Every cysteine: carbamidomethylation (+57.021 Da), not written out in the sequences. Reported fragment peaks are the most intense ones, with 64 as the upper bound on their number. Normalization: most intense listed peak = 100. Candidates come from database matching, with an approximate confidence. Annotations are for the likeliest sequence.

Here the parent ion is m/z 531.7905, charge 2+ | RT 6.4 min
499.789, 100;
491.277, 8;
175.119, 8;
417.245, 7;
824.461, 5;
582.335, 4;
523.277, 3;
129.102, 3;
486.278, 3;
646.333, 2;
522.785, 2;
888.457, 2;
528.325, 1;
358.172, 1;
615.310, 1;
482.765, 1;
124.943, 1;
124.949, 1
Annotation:
175.119  y1 +R
417.245  y3 +LE
646.333  b5
888.457  b7 +LE
615.310  y5-CH4SO
582.335  b5-CH4SO
824.461  b7-CH4SO
499.789  parent-CH4SO^2
522.785  parent-H2O^2
523.277  parent-NH3^2
Potential peptides:
- KVRM[+15.9949]DLER 0.90
PTMs: oxidation on M4
Chemical formula: C43H79N15O14S
Monoisotopic mass: 1061.5652 Da
Precursor error: +1.2 ppm
Matched intensity: 88%
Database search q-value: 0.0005
Measured neutral mass: 1061.566 Da
Residues whose order the peaks leave open: K1-D5, L6-E7

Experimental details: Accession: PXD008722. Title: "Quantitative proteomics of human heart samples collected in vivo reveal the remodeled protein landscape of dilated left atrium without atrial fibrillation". Organism of origin: Homo sapiens. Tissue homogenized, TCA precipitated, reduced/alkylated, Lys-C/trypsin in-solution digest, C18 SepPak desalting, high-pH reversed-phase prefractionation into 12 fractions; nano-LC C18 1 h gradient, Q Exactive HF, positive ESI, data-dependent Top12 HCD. Sample details: material: right atrium biopsy; clinical group: mitral valve regurgitation; fraction: 10. Cleaved with trypsin. Acquired with HCD fragmentation.